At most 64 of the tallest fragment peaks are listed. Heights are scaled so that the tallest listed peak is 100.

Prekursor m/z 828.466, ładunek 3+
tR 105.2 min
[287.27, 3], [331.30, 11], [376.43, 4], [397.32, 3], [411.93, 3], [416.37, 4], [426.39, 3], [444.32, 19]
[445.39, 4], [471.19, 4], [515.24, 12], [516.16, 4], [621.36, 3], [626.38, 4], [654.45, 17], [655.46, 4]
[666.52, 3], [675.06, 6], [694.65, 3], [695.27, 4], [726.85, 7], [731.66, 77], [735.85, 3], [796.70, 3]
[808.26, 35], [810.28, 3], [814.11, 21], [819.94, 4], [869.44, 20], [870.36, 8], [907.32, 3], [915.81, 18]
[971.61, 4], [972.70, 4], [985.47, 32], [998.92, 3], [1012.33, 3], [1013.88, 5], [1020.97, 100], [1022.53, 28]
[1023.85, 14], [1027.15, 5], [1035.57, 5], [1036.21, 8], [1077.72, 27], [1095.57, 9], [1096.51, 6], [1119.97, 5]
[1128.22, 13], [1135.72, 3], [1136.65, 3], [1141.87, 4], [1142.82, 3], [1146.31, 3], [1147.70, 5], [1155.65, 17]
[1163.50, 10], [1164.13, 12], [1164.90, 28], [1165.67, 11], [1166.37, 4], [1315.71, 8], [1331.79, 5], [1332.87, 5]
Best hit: [+229.1629]-TLPLPAAELPRPEPQETPAAR
Match probability: 99%
Molecular formula: C108[13C]4H184N29[15N]O33; Calculated mass: 2482.3747 Da; Bonds covered: 9 of 20; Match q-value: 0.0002; From protein: UvrD-like helicase ATP-binding domain-containing protein (PAPYR_7829, A0ABQ8UC03); Protein positions: 359-379; Organism: Paratrimastix pyriformis; Order not fixed by the main ion series: P3-L4, P5-E8, P10-R11, P12-E13, P14-E16, P18-R21
Assignments: 1020.97 y19++, 731.66 y13++, 808.26 b13++, 985.47 b16++, 1022.53 b8+, 869.44 y8+, 444.32 b2+, 915.81 y17++, 654.45 b4+, 515.24 y5+, 331.30 b1+, 1095.57 y10+, 870.36 y8+ isotope, 1096.51 y10+ isotope, 1035.57 b17++, 655.46 b4+ isotope, 516.16 y5+ isotope, 416.37 a2+, 445.39 b2+ isotope, 1135.72 b9+, 397.32 y4-NH3+

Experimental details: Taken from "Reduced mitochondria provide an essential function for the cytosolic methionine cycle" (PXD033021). Species of origin: Paratrimastix pyriformis. Sample details: material: cells; tmt channels: differential centrifugation subcellular fractions (LOPIT). Protease used: trypsin. Fragmentation: CID; instrument: Orbitrap Fusion. Fragments were measured at unit resolution, so match them within 0.5 m/z.